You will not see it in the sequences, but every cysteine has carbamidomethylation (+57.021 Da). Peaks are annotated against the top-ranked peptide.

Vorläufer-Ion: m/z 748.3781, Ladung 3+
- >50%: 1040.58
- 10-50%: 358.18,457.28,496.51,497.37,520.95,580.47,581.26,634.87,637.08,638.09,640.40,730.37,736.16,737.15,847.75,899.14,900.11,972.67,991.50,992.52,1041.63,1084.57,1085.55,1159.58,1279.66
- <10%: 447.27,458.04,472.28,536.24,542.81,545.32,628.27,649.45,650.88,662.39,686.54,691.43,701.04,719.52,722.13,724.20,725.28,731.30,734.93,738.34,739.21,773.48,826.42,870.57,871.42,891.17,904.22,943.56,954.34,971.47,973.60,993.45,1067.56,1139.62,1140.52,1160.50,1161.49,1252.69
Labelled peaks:
| m/z | ion |
|---|---|
| 536.24 | y4 |
| 649.45 | y5 |
| 991.50 | y8 |
| 496.51 | y8++ |
| 1159.58 | y10 |
| 580.47 | y10++ |
| 637.08 | y11++ |
| 701.04 | y12++ |
| 870.57 | y16++ |
| 899.14 | y17++ |
| 972.67 | y18++ |
| 447.27 | b4 |
| 971.47 | b10 |
| 1084.57 | b11 |
| 542.81 | b11++ |
| 1252.69 | b13 |
| 640.40 | b7-H2O |
| 826.42 | b9-NH3 |
| 1067.56 | b11-NH3 |
| 992.52 | y8 M+1 |
| 1085.55 | b11 M+1 |
| 1160.50 | y10 M+1 |
Top hit: GELFGPGNAQLPAPNMLM(ox)VDR (confidence 95%)
Mods: oxidation on M18
Formula: C97H155N27O30S2
Precursor error: +11.1 ppm
Intensity explained: 37%
Bond coverage: 9 of 20
Observed mass: 2242.112 Da
Residues whose order the peaks leave open: G1-L3, P6-A9, P12-A13, P14-M16, M18-R21

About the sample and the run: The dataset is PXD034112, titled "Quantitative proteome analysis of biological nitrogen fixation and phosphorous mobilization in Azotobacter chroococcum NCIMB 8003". Label-free quantitative proteomics of the free-living diazotroph Azotobacter chroococcum grown under nitrogen-fixing (diazotrophic) and/or phosphorus-mobilizing conditions. Cells were sampled at matched growth and consumption rates to compare proteome changes between conditions. The dataset was later reanalysed to test how statistical methods affect functional enrichment. The sample: organism: Azotobacter chroococcum; strain: NCIMB 8003; material: cells. Peptides were generated by digestion with trypsin. The spectra come from Orbitrap Fusion, and fragmentation was by CID. Expect fragment mass errors of up to 0.5 m/z.